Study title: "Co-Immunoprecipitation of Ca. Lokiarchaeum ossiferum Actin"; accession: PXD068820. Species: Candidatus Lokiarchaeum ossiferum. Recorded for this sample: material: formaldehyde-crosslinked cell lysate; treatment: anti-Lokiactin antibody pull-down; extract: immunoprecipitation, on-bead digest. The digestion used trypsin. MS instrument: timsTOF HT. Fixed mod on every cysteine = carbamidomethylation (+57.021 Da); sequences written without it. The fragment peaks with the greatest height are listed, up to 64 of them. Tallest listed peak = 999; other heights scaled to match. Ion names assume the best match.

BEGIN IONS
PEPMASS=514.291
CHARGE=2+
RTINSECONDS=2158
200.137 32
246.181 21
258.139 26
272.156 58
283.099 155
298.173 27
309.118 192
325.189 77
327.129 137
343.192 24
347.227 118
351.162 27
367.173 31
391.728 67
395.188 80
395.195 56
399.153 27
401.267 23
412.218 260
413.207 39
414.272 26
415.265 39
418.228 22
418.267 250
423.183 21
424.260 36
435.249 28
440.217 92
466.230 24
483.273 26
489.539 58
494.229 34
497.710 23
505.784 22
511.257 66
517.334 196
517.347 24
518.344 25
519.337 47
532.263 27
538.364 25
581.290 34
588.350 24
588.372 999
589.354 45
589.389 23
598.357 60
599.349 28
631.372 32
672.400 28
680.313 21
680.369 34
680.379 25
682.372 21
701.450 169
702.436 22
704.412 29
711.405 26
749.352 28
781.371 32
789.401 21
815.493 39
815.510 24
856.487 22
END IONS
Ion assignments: y2+ 246.181, y3+ 347.227, y4+ 418.267, y5+ 517.334, y6+ 588.372, y7+ 701.450, y8+ 815.493, b3+ 327.129, b4+ 440.217, b5+ 511.257, b3-H2O+ 309.118, b4-NH3+ 423.183, b5-NH3+ 494.229, a4+ 412.218, prec-NH3++ 505.784
Proposed sequence: (pyro)-QTNIAVATVK [confident, 99%]
Modifications: cyclisation to pyroglutamate on the N-terminus | Molecular formula: C45H78N12O15 | Matched intensity: 60% | Bond coverage: 7 of 9 | Species: Candidatus Lokiarchaeum | Neutral mass: 1026.567 Da